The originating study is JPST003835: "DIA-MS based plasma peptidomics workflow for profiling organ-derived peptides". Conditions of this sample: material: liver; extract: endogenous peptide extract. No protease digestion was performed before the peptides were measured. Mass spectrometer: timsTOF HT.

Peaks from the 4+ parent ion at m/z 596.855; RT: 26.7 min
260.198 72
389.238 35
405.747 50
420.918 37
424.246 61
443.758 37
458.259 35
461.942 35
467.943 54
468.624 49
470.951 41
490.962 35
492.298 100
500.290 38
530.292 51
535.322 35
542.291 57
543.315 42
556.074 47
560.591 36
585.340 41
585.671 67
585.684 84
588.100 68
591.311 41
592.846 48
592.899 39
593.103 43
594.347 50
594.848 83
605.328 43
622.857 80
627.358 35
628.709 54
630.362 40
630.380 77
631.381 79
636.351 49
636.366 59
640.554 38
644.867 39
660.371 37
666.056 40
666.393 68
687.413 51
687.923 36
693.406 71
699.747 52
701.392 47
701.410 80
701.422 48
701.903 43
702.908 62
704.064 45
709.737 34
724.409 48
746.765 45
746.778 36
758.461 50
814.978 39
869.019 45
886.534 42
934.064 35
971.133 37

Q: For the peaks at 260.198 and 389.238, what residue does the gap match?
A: The match is glutamate (E): gap 129.040, residue mass 129.043.

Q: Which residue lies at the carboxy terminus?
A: K, lysine.

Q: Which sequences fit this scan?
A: ARRLQFWTKTLPQKIQELK
Match probability: 0.99

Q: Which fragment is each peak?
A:
m/z 260.20: y2
m/z 389.24: y3
m/z 630.38: y5
m/z 886.53: y7
m/z 492.30: y8^2
m/z 530.29: b8^2
m/z 594.35: b9^2
m/z 644.87: b10^2
m/z 701.41: b11^2
m/z 467.94: b11^3
m/z 500.29: b12^3
m/z 585.67: b14^3
m/z 666.06: b16^3
m/z 746.77: b18^3
m/z 585.34: b9-H2O^2
m/z 636.35: b10-NH3^2
m/z 869.02: b14-H2O^2
m/z 666.39: b16^3+i

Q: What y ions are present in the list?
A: y2, y3, y5, y7 and y8.

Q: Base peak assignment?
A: The peak at m/z 492.298 is the ion y8^2, which here means the last 8 residues (PQKIQELK), charge 2+.

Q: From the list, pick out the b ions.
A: b8, b9, b10, b11, b12, b14, b16 and b18.